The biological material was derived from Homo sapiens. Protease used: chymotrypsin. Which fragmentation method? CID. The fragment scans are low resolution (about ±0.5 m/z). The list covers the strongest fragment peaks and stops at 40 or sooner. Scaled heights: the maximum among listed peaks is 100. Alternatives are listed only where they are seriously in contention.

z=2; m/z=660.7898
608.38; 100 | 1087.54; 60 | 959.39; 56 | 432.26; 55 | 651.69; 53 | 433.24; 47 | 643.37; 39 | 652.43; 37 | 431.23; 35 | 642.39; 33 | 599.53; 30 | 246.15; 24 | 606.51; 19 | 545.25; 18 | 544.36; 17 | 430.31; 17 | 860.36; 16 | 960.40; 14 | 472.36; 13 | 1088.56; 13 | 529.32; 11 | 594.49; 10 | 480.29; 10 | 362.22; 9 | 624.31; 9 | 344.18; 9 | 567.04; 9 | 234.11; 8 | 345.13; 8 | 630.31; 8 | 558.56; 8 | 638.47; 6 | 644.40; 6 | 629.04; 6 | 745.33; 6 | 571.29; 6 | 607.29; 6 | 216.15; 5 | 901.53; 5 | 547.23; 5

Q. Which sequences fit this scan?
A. LHESYDDVQQS
Est. probability: 99%

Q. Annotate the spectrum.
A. y(2) = 234.11; b(5) = 630.31; b(6) = 745.33; b(7) = 860.36; b(8) = 959.39; b(8)^2+ = 480.29; b(9) = 1087.54; b(9)^2+ = 544.36; b(10)^2+ = 608.38; y(2)-H2O = 216.15; y(3)-H2O = 344.18; y(3) or b(3)-H2O = 362.22; prec-H2O^2+ = 651.69; b(8) 13C = 960.40; b(9) 13C = 1088.56

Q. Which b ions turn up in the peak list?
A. b5, b6, b7, b8, b9 and b10.

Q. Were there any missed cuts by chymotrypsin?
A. 2 found, after L1 and Y5.

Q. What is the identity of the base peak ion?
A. Ion b(10)^2+ is the peak at m/z 608.38: the first 10 residues (LHESYDDVQQ), charge 2+.